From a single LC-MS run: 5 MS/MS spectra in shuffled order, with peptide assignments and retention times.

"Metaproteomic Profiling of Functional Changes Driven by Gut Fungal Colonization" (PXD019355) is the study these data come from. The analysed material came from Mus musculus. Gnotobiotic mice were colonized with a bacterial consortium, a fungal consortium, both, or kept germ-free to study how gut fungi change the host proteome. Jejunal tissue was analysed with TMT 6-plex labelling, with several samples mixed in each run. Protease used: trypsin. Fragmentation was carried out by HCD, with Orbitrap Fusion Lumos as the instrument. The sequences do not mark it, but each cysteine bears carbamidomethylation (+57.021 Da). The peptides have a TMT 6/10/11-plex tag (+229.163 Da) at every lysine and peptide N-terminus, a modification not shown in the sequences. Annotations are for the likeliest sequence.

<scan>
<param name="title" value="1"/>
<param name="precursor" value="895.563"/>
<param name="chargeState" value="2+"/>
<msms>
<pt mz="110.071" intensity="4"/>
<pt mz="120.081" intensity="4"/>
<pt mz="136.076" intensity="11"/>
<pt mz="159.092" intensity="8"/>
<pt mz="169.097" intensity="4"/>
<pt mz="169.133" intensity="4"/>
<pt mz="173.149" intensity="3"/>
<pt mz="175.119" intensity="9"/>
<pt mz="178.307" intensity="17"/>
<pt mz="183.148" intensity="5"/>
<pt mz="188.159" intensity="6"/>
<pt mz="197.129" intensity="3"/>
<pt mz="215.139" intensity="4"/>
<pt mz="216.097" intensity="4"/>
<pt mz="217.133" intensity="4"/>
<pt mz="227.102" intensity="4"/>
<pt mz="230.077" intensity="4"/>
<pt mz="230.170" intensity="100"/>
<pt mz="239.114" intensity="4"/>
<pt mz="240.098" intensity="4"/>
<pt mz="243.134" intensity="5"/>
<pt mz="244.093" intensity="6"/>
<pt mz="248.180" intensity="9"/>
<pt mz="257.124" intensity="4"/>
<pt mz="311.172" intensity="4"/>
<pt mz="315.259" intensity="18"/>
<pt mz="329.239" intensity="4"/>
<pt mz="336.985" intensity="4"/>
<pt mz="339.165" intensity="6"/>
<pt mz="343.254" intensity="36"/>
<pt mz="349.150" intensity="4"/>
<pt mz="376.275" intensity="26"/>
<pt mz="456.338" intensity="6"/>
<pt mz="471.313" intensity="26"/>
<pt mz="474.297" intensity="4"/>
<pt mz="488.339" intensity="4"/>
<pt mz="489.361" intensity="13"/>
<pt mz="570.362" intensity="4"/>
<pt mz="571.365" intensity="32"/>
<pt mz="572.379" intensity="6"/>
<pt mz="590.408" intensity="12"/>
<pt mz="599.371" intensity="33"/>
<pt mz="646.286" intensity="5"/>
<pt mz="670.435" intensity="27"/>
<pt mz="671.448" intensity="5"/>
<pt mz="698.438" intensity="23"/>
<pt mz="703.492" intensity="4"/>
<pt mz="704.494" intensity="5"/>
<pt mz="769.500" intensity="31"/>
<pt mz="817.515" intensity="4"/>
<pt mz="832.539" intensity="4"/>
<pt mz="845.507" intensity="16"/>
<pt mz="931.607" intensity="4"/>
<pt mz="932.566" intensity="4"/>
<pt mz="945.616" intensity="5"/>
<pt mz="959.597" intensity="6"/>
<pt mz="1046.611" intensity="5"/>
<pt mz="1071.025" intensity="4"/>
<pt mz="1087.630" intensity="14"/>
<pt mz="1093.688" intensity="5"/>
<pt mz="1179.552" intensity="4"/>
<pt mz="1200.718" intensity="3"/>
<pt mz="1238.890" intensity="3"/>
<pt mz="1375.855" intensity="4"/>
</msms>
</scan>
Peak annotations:
y1	376.28
y2	489.36
y3	590.41
y4	703.49
y5	832.54
y6	945.62
b1	343.25
b2	471.31
b3	599.37
b4	698.44
b5	845.51
b7	1087.63
b8	1200.72
a1	315.26
a5	817.52
Imm-F	120.08
tag ion	230.17
Assignment: LQQVFIELTLK [99%]
RT: 124.9 min

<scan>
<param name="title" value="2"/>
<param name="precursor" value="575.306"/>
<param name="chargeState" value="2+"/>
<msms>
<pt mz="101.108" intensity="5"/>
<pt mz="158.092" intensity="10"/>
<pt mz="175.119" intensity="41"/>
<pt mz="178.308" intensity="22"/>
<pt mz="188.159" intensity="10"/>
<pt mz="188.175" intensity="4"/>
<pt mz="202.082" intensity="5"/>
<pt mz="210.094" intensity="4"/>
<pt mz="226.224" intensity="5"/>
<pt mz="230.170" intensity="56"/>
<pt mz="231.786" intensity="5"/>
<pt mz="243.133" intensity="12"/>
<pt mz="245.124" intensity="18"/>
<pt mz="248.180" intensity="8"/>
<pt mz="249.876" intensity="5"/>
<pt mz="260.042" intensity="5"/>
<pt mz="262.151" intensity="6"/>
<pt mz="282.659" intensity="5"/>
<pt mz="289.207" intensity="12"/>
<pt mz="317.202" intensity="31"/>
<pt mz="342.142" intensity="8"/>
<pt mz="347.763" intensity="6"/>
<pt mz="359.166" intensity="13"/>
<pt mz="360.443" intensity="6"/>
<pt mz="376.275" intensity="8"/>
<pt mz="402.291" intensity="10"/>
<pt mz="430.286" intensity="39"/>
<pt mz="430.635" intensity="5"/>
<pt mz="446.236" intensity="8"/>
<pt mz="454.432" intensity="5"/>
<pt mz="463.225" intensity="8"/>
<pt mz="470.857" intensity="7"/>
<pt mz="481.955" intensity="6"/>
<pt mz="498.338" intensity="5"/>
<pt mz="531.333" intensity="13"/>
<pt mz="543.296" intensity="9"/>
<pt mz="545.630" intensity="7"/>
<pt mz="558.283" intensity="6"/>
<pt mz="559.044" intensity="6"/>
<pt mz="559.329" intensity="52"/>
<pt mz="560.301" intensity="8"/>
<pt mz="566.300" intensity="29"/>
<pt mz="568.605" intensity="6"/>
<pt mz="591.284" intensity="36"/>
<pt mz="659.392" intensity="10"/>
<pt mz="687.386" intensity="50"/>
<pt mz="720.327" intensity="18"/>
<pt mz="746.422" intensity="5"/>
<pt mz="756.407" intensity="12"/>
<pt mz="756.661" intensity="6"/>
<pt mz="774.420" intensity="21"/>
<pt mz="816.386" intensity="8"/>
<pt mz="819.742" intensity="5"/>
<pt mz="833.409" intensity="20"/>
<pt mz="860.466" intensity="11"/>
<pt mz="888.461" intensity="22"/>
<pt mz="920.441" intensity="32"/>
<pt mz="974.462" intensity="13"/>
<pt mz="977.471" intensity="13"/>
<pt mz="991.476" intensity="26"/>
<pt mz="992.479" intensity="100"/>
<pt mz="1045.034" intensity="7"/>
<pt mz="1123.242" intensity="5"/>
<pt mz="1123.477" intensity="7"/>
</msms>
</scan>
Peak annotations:
y1	175.12
y2	262.15
y4	463.23
y5	591.28
y6	720.33
y7	833.41
b1	317.20
b2	430.29
b3	559.33
b4	687.39
b5	774.42
b6	888.46
y1-NH3	158.09
y2-NH3	245.12
y3-NH3	359.17
y7-NH3	816.39
b5-H2O	756.41
a1	289.21
a2	402.29
a3	531.33
a4	659.39
a5	746.42
a6	860.47
precursor-H2O 2+	566.30
int SN	202.08
int LE	243.13
tag ion	230.17
Assignment: SLEQSNSR [99%]
RT: 14.9 min

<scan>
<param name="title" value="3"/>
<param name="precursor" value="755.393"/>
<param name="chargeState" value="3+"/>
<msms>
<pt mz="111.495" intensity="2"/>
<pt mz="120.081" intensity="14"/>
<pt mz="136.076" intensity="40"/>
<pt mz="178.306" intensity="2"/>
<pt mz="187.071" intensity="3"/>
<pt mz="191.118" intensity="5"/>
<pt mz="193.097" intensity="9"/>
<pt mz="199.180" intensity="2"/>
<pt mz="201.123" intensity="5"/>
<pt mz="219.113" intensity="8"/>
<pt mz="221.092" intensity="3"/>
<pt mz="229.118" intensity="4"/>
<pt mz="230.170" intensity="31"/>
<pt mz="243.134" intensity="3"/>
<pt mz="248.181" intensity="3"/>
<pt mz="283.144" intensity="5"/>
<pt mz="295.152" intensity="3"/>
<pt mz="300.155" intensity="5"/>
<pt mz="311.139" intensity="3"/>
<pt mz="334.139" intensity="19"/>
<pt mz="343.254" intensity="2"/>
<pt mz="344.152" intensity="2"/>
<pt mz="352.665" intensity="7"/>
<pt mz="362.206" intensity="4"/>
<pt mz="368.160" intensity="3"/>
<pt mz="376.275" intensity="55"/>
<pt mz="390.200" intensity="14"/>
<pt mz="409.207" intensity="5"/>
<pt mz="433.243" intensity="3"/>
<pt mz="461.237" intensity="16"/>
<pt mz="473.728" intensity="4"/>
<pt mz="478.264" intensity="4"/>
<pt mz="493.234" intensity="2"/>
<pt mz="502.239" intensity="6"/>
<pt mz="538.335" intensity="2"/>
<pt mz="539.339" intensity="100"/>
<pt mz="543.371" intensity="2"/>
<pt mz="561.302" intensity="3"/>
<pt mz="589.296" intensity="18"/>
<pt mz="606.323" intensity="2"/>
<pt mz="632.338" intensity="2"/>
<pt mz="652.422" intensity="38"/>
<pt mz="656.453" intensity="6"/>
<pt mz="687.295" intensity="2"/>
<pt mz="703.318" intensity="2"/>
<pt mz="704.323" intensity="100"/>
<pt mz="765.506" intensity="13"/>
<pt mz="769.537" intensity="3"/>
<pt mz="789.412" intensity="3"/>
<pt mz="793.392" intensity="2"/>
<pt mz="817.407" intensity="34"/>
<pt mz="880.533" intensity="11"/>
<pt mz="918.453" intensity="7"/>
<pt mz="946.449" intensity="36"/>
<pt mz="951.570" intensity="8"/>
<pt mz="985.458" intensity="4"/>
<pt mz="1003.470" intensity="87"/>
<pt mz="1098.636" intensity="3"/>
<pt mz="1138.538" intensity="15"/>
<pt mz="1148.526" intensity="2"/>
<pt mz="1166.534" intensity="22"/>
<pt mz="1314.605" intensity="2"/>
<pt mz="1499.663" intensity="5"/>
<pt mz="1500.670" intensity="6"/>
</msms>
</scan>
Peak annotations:
y1	376.28
y2	539.34
y3	652.42
y4	765.51
y5	880.53
y6	951.57
y7	1098.64
b1	390.20
b2	461.24
b3	589.30
b4	704.32
b5	817.41
b6	946.45
b7	1003.47
b8	1166.53
b11	1499.66
b4-NH3	687.30
b7-H2O	985.46
b8-H2O	1148.53
a1	362.21
a2	433.24
a3	561.30
a5	789.41
a6	918.45
a8	1138.54
int EG	187.07
int FA-CO	191.12
int GY-CO	193.10
int DL-CO	201.12
int FA	219.11
int GY	221.09
int DL	229.12
int LE	243.13
int YF-CO	283.14
int LEG	300.16
int YF	311.14
int FAD	334.14
int GYF	368.16
Imm-F	120.08
Imm-Y	136.08
tag ion	230.17
b11 iso1	1500.67
Assignment: CAQDLEGYFADLLYK [99%]
RT: 126.1 min

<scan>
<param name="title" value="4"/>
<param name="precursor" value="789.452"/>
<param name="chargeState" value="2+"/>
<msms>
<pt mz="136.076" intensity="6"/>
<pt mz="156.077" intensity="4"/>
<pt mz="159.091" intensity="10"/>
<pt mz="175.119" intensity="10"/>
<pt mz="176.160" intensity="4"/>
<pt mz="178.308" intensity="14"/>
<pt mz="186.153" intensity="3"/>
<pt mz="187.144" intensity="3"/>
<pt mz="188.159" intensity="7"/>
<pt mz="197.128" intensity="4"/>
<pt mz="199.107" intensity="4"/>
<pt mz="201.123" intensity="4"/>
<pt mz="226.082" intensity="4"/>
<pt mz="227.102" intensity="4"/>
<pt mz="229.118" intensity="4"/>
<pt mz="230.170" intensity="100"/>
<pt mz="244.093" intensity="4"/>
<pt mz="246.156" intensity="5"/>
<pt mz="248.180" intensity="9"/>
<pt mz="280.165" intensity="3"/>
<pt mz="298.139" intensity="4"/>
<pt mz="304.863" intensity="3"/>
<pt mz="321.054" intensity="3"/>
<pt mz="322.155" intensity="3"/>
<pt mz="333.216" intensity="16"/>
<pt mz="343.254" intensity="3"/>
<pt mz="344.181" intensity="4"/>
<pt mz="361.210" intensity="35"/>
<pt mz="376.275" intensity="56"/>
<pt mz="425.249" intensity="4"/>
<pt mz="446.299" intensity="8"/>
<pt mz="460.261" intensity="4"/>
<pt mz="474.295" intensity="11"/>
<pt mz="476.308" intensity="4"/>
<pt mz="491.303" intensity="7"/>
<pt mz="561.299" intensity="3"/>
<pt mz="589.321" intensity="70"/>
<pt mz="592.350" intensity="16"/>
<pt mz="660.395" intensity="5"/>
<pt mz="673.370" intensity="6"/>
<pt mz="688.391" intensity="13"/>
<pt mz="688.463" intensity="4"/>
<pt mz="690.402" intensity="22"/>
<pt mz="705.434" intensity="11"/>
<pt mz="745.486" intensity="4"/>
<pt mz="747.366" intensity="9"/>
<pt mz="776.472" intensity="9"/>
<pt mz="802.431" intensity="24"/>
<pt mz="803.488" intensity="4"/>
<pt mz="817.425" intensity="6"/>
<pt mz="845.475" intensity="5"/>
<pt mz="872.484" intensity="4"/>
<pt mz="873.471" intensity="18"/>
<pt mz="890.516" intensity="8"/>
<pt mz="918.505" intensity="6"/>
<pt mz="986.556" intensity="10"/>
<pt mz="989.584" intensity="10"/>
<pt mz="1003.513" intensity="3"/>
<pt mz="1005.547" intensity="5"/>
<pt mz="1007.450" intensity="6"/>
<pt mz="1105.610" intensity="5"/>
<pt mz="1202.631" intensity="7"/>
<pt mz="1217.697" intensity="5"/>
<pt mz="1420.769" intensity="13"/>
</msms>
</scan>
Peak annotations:
y1	376.28
y2	491.30
y3	592.35
y4	705.43
y5	776.47
y6	890.52
y7	989.58
y9	1217.70
b1	361.21
b2	474.30
b3	589.32
b4	688.39
b5	802.43
b6	873.47
b7	986.56
b9	1202.63
a1	333.22
a2	446.30
a4	660.40
a6	845.48
int ID-CO	201.12
int ID	229.12
tag ion	230.17
Assignment: MIDVNALTDK [99%]
RT: 97.4 min

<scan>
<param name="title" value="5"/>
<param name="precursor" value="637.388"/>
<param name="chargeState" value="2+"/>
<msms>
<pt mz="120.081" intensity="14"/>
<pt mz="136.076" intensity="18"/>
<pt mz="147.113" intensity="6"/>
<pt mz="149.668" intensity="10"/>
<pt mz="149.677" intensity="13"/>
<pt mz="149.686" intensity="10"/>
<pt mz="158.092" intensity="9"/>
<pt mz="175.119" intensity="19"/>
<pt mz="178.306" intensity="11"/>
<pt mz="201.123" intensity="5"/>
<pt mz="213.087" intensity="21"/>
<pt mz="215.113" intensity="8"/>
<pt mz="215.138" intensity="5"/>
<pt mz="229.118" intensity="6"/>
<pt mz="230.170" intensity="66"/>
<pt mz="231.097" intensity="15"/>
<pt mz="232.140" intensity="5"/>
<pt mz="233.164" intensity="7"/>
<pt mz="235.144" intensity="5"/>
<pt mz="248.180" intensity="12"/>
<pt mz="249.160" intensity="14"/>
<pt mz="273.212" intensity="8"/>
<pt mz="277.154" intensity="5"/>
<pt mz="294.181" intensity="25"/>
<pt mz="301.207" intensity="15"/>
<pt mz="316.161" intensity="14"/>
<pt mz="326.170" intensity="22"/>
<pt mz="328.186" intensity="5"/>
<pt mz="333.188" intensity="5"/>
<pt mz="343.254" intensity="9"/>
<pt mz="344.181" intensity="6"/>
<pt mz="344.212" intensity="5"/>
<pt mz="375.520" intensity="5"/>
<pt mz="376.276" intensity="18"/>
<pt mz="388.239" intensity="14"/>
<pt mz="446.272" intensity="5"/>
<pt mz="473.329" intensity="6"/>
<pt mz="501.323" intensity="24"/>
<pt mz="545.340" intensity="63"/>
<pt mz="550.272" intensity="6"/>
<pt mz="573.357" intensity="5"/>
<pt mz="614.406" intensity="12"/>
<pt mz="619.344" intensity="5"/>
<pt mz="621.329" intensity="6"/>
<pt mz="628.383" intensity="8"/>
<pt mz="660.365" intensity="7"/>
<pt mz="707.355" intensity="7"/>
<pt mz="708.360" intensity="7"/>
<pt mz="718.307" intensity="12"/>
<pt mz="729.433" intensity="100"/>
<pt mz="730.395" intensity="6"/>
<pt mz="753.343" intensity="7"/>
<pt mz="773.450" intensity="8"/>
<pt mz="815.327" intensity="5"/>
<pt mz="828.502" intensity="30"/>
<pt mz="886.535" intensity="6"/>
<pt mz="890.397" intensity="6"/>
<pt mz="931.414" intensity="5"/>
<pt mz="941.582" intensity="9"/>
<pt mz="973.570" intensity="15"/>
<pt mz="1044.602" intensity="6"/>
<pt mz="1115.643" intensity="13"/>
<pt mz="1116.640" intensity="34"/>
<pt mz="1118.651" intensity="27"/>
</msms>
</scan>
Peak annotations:
y1	175.12
y2	232.14
y3	333.19
y4	446.27
y5	545.34
y6	660.37
y7	773.45
y8	886.54
y9	973.57
b1	301.21
b2	388.24
b3	501.32
b4	614.41
b5	729.43
b6	828.50
b7	941.58
y1-NH3	158.09
y2-NH3	215.11
y3-NH3	316.16
a1	273.21
a3	473.33
precursor-H2O 2+	628.38
int SL	201.12
int IT	215.14
int LD	229.12
int LDV	328.19
tag ion	230.17
Assignment: ASLLDVITGR [99%]
RT: 113.6 min